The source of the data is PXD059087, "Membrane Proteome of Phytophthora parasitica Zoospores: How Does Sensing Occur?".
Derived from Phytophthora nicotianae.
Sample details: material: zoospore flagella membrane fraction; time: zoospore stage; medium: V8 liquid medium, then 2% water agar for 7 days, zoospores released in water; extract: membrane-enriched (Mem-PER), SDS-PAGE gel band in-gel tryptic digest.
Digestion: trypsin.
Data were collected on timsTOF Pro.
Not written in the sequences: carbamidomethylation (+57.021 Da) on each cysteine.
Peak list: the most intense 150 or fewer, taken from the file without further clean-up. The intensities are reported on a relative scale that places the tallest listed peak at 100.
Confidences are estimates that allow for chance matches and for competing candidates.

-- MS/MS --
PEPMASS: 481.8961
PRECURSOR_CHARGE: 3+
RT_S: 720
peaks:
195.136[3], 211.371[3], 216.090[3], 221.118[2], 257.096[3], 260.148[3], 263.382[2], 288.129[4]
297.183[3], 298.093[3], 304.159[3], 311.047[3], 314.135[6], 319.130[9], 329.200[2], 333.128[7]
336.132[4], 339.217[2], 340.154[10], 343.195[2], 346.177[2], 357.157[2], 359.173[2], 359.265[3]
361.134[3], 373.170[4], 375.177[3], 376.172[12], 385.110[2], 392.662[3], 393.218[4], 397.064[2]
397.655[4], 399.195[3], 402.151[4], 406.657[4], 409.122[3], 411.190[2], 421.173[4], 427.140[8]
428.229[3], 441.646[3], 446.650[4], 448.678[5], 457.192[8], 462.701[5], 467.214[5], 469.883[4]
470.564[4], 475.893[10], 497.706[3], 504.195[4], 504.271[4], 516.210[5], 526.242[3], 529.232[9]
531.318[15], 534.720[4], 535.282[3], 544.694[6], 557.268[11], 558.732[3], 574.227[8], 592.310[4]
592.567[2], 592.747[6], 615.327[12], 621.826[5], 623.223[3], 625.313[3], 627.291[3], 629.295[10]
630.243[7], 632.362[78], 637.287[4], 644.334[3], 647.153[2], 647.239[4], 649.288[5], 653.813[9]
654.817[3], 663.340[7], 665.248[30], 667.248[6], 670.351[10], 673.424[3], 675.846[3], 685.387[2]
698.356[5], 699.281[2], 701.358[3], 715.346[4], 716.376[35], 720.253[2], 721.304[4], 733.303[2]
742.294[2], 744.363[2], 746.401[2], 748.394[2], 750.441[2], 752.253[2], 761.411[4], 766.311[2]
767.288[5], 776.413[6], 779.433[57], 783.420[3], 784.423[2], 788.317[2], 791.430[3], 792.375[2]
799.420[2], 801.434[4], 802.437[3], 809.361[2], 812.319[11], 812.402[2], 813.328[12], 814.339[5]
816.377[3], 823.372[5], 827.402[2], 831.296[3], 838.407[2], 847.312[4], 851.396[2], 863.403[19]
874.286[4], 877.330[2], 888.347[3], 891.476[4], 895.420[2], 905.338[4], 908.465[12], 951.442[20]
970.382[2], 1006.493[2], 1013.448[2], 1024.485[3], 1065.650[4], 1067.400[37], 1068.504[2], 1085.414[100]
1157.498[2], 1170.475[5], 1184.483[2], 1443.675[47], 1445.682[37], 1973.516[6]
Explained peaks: {"1085.41": "b9", "632.36": "y6", "779.43": "y7", "1443.68": "p", "1067.40": "b9-H2O", "665.25": "b5", "531.32": "y5", "615.33": "y6-NH3", "376.17": "b3", "908.47": "y8", "812.32": "b6", "475.89": "p-H2O 3+", "653.81": "y11 2+", "427.14": "int(HCE)", "457.19": "b7 2+", "333.13": "b5 2+", "592.75": "b10 2+", "649.29": "b11 2+", "421.17": "int(FTGD)", "647.24": "b5-H2O", "761.41": "y7-H2O", "397.66": "b6-H2O 2+", "406.66": "b6 2+", "526.24": "y9-NH3 2+", "359.27": "y3", "1068.50": "y9", "1184.48": "b10", "970.38": "b8"}
Candidates, best first:
  HTHCEFTGDVLK (secure, 99%)
Mods: only the fixed ones
Elemental formula: C62H94N18O20S
Precursor mass error: +3.6 ppm
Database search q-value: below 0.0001
Order not fixed by the main ion series: T2-H3